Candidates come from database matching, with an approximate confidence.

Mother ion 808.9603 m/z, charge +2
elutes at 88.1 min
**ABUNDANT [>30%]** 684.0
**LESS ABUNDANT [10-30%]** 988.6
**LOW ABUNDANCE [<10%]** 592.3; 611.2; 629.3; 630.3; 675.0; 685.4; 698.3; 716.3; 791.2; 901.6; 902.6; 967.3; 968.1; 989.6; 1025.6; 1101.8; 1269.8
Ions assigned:
592.3: y3
901.6: y6
988.6: y7
684.0: y11++
629.3: b6
716.3: b7
1025.6: b10
698.3: b7-H2O
630.3: b6 isotope
902.6: y6 isotope
989.6: y7 isotope
Likeliest peptide: YSPPAISPLVSEK(tmt)
Match probability: 99%
Modifications: a TMT 6/10/11-plex tag on K13; Molecular formula: C72[13C]4H122N15[15N]O22; Calculated mass: 1615.9024 Da; Precursor error: +2.2 ppm; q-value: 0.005; Protein match: Ubiquitin carboxyl-terminal hydrolase 10 (USP10, Q14694); Position in protein: 364-376; Species: Homo sapiens; Neutral mass: 1615.906 Da

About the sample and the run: This one is from Homo sapiens. Proteins were digested with trypsin. Fragmentation was carried out by CID, with Orbitrap Fusion Lumos as the instrument. Fragment tolerance: 0.5 m/z.